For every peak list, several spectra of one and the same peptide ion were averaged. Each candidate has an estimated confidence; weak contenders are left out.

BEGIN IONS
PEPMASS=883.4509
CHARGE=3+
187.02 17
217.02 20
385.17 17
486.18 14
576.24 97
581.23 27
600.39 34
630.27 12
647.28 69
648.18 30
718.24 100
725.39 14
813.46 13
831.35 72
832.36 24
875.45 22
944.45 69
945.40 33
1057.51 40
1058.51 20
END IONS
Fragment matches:
385.17  b(4)
486.18  b(5)
576.24  y(6)
581.23  b(6)-H2O
600.39  b(12) 2+
630.27  y(7)-NH3
647.28  y(7)
648.18  y(7) isotope
718.24  y(8)
725.39  y(15) 2+
831.35  y(9)
832.36  y(9) isotope
944.45  y(10)
1057.51  y(11) or b(10)
Top hit: SPVTTLC[Carbamidomethyl]IGQAASM[Oxidation]ASLLLAAGASGER
Confidence in the match: 0.90
Formula: C110H190N32O39S2 | Theoretical neutral mass: 2647.3309 Da | Bonds covered: 8 of 26 | Order not fixed by the main ion series: S1-T4, L6-A12, S13-L17, G22-R27

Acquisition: The sample is from Zea mays. Method used for fragmentation: HCD. Fragment tolerance: 0.5 m/z.